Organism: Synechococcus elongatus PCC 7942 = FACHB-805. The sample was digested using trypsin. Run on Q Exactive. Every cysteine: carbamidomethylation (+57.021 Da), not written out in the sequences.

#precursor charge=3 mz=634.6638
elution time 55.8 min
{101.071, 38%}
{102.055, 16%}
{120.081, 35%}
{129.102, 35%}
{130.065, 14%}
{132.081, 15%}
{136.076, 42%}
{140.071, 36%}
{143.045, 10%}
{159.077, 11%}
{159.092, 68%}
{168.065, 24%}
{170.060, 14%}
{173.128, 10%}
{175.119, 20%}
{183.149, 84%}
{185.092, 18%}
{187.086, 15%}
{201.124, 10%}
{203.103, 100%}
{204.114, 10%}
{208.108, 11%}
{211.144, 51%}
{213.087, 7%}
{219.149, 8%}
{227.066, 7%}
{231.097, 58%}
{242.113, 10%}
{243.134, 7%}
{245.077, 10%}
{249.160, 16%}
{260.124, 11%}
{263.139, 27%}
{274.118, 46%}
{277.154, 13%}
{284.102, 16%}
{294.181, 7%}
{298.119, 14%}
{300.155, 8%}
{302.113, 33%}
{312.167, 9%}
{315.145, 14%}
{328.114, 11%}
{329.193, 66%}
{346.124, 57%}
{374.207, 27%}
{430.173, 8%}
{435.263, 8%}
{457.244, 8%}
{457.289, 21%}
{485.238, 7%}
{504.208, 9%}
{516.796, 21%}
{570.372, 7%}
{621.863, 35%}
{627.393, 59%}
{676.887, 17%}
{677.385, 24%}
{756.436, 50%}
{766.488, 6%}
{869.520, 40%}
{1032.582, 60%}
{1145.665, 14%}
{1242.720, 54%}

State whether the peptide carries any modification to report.
Nope.

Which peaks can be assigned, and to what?
175.119 [y1 +R]; 329.193 [y3 +PG]; 457.289 [y4 +K]; 570.372 [y5 +L]; 627.393 [y6 +G]; 756.436 [y7 +E]; 869.520 [y8 +L]; 435.263 [y8^2+]; 1032.582 [y9 +Y]; 516.796 [y9^2+]; 1145.665 [y10 +I]; 1242.720 [y11 +P]; 621.863 [y11^2+]; 231.097 [b2 +TE]; 346.124 [b3 +D]; 312.167 [y3-17]; 676.887 [y12-18^2+]; 677.385 [y12-17^2+]; 213.087 [b2-18]; 328.114 [b3-18]; 203.103 [a2]; 183.149 [PI-28 internal]; 211.144 [PI internal]; 227.066 [ED-18 internal]; 243.134 [LE internal]; 245.077 [ED internal]; 249.160 [IY-28 internal]; 274.118 [DW-28 internal]; 277.154 [IY internal]; 300.155 [LEG internal]; 302.113 [DW internal]; 315.145 [WQ internal]; 374.207 [PIY internal]; 430.173 [DWQ internal]; 101.071 [imm Q]; 102.055 [imm E]; 136.076 [imm Y]; 159.092 [imm W]

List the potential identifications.
TEDWQPIYLEGLKPGR (very high)

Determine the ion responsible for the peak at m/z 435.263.
m/z 435.263, ion y8^2+, the last 8 residues (LEGLKPGR), charge 2+.